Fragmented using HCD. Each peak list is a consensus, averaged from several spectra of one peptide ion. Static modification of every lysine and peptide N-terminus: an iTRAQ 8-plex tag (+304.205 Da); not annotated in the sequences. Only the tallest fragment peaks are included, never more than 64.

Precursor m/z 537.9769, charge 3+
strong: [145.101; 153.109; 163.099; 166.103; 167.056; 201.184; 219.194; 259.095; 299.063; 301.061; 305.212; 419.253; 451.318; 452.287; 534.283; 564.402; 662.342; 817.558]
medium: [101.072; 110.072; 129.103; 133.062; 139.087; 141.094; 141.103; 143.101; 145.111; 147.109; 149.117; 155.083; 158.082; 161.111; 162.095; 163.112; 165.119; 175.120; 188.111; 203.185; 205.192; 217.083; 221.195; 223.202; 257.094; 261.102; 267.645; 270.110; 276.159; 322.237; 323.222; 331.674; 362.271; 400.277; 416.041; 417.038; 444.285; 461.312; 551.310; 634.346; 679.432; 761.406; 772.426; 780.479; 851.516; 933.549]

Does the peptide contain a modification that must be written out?
Modifications to report: none.

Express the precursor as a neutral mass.
1610.909 Da, the result of (m/z minus 1.00728) times 3.

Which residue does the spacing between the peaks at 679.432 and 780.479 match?
The distance between the peaks is 101.047, which fits the residue mass of threonine (T), 101.048.

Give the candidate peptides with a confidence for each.
* NDQVATDLK (confidence 99%)

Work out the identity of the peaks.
{"101.072": "immonium Q", "305.212": "tag ion", "419.253": "b1+", "451.318": "y1+", "534.283": "b2+", "564.402": "y2+", "634.346": "a3+", "662.342": "b3+", "679.432": "y3+", "761.406": "b4+", "780.479": "y4+", "851.516": "y5+", "933.549": "y6-NH3+"}

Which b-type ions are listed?
b1, b2, b3 and b4.

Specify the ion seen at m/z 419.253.
Peak m/z 419.253 -> b1+: the first residue (N), charge 1+.

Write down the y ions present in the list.
y1, y2, y3, y4 and y5.

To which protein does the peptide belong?
Argininosuccinate lyase (argH, P11447), residues 110 to 118.